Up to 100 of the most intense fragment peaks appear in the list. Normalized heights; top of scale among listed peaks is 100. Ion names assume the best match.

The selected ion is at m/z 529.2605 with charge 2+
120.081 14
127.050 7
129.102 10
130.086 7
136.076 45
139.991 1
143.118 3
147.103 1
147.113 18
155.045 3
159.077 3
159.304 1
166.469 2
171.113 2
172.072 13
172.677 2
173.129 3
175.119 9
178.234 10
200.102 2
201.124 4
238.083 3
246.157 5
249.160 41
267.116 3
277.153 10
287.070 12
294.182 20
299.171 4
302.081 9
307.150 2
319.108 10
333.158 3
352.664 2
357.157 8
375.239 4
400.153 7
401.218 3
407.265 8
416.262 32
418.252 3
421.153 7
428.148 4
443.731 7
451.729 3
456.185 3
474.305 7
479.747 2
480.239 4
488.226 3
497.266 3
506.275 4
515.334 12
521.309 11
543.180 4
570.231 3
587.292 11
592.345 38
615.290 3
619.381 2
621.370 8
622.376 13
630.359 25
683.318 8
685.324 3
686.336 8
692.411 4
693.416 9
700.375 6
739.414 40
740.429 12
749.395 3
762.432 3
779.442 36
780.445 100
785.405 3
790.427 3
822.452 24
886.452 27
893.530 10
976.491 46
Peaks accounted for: [(147.113, "y1"), (294.182, "y2"), (407.265, "y3"), (521.309, "y4"), (592.345, "y5"), (739.414, "y6"), (886.452, "y7"), (443.731, "y7^2+"), (172.072, "b2"), (319.108, "b3"), (129.102, "y1-H2O"), (130.086, "y1-NH3"), (277.153, "y2-NH3"), (822.452, "y7-CH4SO"), (155.045, "b2-NH3"), (302.081, "b3-NH3"), (497.266, "precursor-CH4SO^2+"), (299.171, "internal-ANL"), (333.158, "internal-FAN"), (120.081, "Imm-F")]
Proposed sequence: GNM(+15.99)FANLFK (prob. 99%)
Modifications: oxidation on M3
Chemical formula: C48H72N12O13S
Calculated mass: 1056.5063 Da
Precursor mass error: +0.2 ppm
Cleavages seen: 7 of 8
Protein match: ADP-ribosylation factor (LOC118269187, A0A2H1VH34)
Taxon: Spodoptera frugiperda
Residues the ladder does not order: G1-N2

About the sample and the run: Species listed for the study: Spodoptera frugiperda and Trichoplusia ni. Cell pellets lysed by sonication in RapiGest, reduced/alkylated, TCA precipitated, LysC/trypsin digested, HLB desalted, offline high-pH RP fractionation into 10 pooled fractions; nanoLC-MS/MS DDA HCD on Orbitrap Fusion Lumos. Recorded for this sample: strain: High Five; material: cells; extract: tryptic peptides, high pH reversed-phase prefractionated; method: MaxQuant Andromeda peak list, HCD FTMS. Protein cleavage by trypsin. Processing: isotope clusters collapsed and converted to charge 1; other peaks left as measured.